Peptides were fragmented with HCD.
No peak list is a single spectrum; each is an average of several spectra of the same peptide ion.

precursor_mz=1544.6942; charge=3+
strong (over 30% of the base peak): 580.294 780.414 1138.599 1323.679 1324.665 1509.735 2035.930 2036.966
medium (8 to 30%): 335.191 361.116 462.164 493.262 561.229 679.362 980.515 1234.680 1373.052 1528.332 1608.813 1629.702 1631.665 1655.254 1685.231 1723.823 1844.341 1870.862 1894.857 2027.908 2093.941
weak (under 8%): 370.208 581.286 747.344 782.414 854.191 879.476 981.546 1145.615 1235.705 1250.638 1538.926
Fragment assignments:
335.191 y3
361.116 int. NMD
462.164 int. TNMD
493.262 y5
561.229 b5
580.294 y6
679.362 y7
780.414 y8
879.476 y9
980.515 y10
1138.599 y12
1323.679 y14
1324.665 y14 M+1
1373.052 b23-NH3 2+
1509.735 y15
1608.813 y16
1723.823 y17
1844.341 y32 2+
1894.857 y33 2+
2027.908 y36-NH3 2+
2093.941 y37 2+
Peptide: VTNMDPADTATYYC[Carbamidomethyl]ARDMIFN[Deamidated]FYFDVWGQGTTVTVSSASTK [85%]
Mods: carbamidomethylation on C14 and deamidation on N21 | Calculated monoisotopic mass: 4631.0607 Da | Matched intensity: 71%